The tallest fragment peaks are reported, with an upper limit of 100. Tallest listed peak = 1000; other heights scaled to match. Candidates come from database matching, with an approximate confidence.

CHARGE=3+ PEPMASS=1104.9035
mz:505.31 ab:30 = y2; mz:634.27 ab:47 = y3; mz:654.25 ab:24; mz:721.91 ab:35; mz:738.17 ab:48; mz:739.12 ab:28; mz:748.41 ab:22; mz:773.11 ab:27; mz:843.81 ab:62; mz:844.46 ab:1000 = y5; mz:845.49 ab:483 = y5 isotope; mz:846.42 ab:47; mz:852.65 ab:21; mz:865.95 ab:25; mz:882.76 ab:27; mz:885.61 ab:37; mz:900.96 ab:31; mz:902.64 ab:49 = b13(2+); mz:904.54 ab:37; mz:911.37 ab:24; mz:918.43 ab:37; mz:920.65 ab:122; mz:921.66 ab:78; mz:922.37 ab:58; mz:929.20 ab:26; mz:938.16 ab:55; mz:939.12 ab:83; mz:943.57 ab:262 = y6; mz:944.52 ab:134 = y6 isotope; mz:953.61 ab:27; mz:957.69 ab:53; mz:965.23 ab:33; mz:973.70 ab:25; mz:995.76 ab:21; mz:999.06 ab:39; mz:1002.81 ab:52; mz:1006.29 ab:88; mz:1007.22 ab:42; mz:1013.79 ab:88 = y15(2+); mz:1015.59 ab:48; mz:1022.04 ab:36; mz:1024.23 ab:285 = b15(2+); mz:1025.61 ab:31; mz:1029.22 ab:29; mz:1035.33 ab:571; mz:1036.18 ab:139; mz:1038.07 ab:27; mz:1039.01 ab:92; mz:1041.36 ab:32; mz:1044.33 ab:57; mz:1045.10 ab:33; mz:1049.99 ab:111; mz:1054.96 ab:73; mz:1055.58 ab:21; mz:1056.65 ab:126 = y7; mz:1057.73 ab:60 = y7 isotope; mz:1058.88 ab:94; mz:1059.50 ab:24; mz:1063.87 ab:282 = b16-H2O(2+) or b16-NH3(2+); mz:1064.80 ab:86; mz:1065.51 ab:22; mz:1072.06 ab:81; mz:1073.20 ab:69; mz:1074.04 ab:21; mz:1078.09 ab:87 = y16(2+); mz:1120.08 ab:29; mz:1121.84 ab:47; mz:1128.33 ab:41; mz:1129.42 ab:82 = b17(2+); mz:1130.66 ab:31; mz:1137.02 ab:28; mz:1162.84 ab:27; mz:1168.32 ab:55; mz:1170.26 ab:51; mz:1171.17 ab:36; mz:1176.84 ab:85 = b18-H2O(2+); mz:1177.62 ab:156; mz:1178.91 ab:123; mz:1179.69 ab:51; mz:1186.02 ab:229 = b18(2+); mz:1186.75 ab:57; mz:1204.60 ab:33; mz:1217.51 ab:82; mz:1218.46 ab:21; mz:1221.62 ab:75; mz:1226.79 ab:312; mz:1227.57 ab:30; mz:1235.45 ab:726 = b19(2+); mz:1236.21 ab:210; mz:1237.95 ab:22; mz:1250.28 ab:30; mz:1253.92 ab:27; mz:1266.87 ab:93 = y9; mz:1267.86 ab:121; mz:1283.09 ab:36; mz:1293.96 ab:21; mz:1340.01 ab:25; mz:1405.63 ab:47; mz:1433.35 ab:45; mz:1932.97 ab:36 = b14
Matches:
#1 LTEVQDDK[TMT6plex]EEEEEENPLLVPLEEK[TMT6plex] | confident, 99%
Monoisotopic mass: 3311.6914 Da | Matched intensity: 46% | Cleavages seen: 10 of 23 | Protein match: pre-rRNA 2'-O-ribose RNA methyltransferase FTSJ3 (FTSJ3, Q8IY81) | Stretches of unproven order: L1-K8, P16-L17, P20-L21, E23-K24

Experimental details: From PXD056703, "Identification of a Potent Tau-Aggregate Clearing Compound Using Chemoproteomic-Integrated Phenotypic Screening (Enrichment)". Origin (species): Homo sapiens. Conditions of this sample: strain: SH-SY5Y; material: cell lysate; extract: streptavidin enrichment of probe-labelled proteins. The peptides result from digestion with trypsin. Peptides were fragmented with CID and the spectra were recorded on Orbitrap Fusion Lumos. Fragment m/z values are accurate only to about 0.5.